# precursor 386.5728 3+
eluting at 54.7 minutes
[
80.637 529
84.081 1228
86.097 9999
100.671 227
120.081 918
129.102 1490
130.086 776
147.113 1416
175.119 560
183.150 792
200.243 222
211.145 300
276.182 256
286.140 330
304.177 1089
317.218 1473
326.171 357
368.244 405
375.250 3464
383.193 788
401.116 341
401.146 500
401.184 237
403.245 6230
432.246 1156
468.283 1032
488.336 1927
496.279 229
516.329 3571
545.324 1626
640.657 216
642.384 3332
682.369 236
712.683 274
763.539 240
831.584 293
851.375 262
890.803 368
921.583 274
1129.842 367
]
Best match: RFVLPLDGLK, 99%
Elemental formula: C55H92N14O13
Error: -0.2 ppm
Matched peaks:
147.113	y1 +K
317.218	y3 +GL
432.246	y4 +D
545.324	y5 +L
642.384	y6 +P
304.177	b2 +RF
403.245	b3 +V
516.329	b4 +L
129.102	y1-H2O
130.086	y1-NH3
276.182	a2
375.250	a3
488.336	a4
183.150	int LP-CO
211.145	int LP
286.140	int LDG
326.171	int PLD
383.193	int PLDG
496.279	int PLDGL
84.081	imm. K-NH3
86.097	imm. L/I
120.081	imm. F

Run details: Sample from Schistosoma mansoni. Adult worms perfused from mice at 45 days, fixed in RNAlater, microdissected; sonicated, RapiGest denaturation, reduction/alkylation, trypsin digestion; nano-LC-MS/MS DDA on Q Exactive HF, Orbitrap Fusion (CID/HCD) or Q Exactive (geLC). Sample details: material: esophageal fragment; time: adult, 45 days after mouse infection. The sample was digested using trypsin.